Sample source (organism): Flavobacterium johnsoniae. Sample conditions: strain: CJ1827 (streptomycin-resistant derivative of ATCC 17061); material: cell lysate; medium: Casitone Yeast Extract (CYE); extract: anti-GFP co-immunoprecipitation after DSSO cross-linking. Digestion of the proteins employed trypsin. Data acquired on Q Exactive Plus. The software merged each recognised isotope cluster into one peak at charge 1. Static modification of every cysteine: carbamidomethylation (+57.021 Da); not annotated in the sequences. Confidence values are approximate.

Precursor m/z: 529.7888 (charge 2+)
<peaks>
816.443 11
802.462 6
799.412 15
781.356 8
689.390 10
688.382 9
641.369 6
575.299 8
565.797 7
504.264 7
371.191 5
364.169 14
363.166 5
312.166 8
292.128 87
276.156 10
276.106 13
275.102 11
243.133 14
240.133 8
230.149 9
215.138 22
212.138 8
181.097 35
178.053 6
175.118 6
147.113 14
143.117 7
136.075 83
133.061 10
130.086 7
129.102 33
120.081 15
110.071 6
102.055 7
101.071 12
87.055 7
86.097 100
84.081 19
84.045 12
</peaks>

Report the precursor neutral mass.
In daltons, 1057.563, from (m/z − 1.00728) × 2.

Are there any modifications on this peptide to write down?
No modification to report.

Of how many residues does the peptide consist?
The peptide has 9 residues.

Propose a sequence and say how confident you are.
- IEQLAIDEK: 99%

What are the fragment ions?
84.05 immonium E-18, 84.08 immonium K-17, 86.10 immonium L/I, 101.07 immonium Q, 102.06 immonium E, 129.10 y1-18, 130.09 y1-17, 147.11 y1, 215.14 a2, 243.13 b2, 276.16 y2, 371.19 b3, 504.26 y4, 575.30 y5, 688.38 y6, 799.41 y7-17, 816.44 y7

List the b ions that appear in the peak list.
b2 and b3.

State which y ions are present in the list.
y1, y2, y4, y5, y6 and y7.